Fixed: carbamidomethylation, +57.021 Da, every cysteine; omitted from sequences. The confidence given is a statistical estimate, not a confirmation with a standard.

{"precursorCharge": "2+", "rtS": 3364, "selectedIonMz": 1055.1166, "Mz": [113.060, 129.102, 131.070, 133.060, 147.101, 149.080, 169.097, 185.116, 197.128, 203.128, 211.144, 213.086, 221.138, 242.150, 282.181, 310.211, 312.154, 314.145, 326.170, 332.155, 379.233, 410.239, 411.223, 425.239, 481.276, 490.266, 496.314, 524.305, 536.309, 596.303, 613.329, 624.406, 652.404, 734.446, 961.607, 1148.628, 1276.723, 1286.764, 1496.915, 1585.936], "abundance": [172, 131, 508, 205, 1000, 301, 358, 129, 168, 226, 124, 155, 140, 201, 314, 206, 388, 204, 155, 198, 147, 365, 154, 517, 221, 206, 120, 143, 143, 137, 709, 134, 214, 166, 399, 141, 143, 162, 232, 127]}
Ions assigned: 133.06 [y1 +N], 332.16 [y3 +QA], 613.33 [y6 +PAI], 1148.63 [y11], 652.40 [b6], 961.61 [b9 +PVL], 1286.76 [b12 +PDL], 1496.92 [b14 +PL], 314.15 [y3-H2O], 596.30 [y6-NH3], 211.14 [b2-NH3], 624.41 [a6], 282.18 [internal-LPA], 310.21 [internal-VLP], 312.15 [internal-VPD], 326.17 [internal-LPD], 379.23 [internal-PLPA], 410.24 [internal-PAIQ], 411.22 [internal-VPDV], 425.24 [internal-PDVL], 481.28 [internal-PAIQA], 536.31 [internal-PDLPL]
Best candidate: KVPDVLPVLPDLPLPAIQAN - very likely
Mods: none
Elemental formula: C99H165N23O27
Monoisotopic mass: 2108.2245 Da
Share of listed intensity explained: 55%
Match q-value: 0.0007
Protein's organism: Homo sapiens
Observed mass: 2108.219 Da
Specificity: one end was not made by the enzyme
Order not shown by the fragments: K1-L6, P7-L9, P10-L12, P13-L14, P15-I17, Q18-A19

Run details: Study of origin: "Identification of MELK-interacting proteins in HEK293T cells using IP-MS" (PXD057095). Taxonomy: Homo sapiens. Sample conditions: strain: HEK293T; material: cell lysate; extract: anti-FLAG immunoprecipitate, 3×FLAG peptide eluate; time: 48 h after transfection. Proteolytic enzyme: trypsin. Instrument: Q Exactive HF (fragmentation by HCD).